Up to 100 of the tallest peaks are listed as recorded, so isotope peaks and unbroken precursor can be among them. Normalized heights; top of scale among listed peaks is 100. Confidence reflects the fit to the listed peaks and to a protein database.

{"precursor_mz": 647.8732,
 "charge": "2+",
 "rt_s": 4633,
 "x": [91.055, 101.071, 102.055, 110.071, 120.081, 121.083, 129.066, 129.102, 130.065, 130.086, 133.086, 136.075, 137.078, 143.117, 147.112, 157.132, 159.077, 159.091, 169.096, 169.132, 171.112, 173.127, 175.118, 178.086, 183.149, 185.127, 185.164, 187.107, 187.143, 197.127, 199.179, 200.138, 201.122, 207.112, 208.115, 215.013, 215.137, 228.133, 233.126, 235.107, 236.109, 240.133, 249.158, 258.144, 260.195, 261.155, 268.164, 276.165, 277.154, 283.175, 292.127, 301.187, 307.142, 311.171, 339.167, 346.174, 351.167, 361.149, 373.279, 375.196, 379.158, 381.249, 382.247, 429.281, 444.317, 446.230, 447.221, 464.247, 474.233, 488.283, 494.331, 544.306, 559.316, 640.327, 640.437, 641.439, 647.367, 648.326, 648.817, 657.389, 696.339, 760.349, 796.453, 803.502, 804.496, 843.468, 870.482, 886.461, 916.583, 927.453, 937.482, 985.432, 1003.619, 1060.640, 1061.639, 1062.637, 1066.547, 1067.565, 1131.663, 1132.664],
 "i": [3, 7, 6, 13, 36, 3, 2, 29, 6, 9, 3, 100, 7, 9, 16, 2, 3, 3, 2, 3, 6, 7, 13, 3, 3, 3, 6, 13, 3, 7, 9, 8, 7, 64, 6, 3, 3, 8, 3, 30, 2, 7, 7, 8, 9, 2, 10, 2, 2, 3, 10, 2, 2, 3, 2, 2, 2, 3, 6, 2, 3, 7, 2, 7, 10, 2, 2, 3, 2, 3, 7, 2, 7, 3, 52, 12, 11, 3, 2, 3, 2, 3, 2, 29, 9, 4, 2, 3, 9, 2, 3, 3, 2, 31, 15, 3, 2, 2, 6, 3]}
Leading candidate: YAGSLYPVALLK
Estimated confidence: confident
Lower-ranked matches: none
Modified residues: none; Chemical formula: C63H99N13O16; Calculated mass: 1293.7333 Da; Share of listed intensity explained: 68%; Backbone bonds with an ion: 10 of 11; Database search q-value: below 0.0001
Labelled peaks: 101.071 [internal-AG-CO] | 129.066 [internal-AG] | 129.102 [y1-H2O] | 130.086 [y1-NH3] | 136.075 [Imm-Y] | 137.078 [Imm-Y M+1] | 143.117 [internal-VA-CO] | 147.112 [y1] | 157.132 [internal-AL-CO] | 169.132 [internal-PV-CO] | 171.112 [internal-VA] | 173.127 [internal-SL-CO] | 185.127 [internal-AL] | 197.127 [internal-PV] | 201.122 [internal-SL] | 207.112 [a2] | 208.115 [a2 M+1] | 235.107 [b2] | 236.109 [b2 M+1] | 240.133 [internal-GSL-H2O] | 249.158 [internal-LY-CO] | 258.144 [internal-GSL] | 260.195 [y2] | 268.164 [internal-PVA] | 277.154 [internal-LY] | 292.127 [b3] | 351.167 [a4] | 361.149 [b4-H2O] | 373.279 [y3] | 379.158 [b4] | 381.249 [internal-PVAL] | 444.317 [y4] | 474.233 [b5-H2O] | 494.331 [internal-PVALL] | 640.437 [y6] | 641.439 [y6 M+1] | 803.502 [y7] | 916.583 [y8] | 1003.619 [y9] | 1060.640 [y10] | 1061.639 [y10 M+1] | 1062.637 [y10 M+2] | 1131.663 [y11] | 1132.664 [y11 M+1]

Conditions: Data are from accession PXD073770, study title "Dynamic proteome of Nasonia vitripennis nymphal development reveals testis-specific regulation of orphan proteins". Sample from Nasonia vitripennis. Enzyme used for proteolysis: trypsin. Run on Q Exactive HF.